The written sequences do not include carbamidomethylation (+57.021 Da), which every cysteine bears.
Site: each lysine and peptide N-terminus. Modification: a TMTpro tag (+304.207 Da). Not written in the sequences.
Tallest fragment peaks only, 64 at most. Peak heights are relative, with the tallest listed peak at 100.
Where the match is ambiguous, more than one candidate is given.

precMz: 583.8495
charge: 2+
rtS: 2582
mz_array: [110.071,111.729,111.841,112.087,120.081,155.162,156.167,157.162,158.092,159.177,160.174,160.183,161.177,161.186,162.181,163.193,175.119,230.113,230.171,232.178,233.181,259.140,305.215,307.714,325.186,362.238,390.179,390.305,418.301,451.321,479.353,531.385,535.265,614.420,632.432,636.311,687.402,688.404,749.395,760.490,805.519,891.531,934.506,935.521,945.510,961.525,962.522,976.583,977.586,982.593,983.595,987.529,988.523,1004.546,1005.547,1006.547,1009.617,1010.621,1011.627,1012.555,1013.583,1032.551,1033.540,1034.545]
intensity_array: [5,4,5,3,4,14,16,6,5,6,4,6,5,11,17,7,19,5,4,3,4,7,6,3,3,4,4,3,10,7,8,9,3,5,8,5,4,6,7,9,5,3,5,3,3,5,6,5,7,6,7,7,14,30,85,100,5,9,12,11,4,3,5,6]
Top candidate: LLTQMTR
Confidence: 99%
PTMs: only the fixed ones | Theoretical neutral mass: 1165.6814 Da | Share of listed intensity explained: 18% | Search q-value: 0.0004 | From protein: Envoplakin (EVPL, Q92817) | Residues: 527-533 | Taxon: Homo sapiens | Neutral mass: 1165.684 Da
Explained peaks: immonium R-NH3 = 112.087, y1-NH3 = 158.092, y1 = 175.119, y2-NH3 = 259.140, tag ion = 305.215, y3-NH3 = 390.179, a1 = 390.305, b1 = 418.301, b2 = 531.385, y4 = 535.265, b3-H2O = 614.420, b3 = 632.432, y5 = 636.311, y6 = 749.395, b4 = 760.490, b5 = 891.531

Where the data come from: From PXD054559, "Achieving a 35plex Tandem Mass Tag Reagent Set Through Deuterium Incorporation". Sampled organism(s): Homo sapiens. Sample conditions: material: cells. The peptides result from digestion with trypsin. Fragmentation by HCD.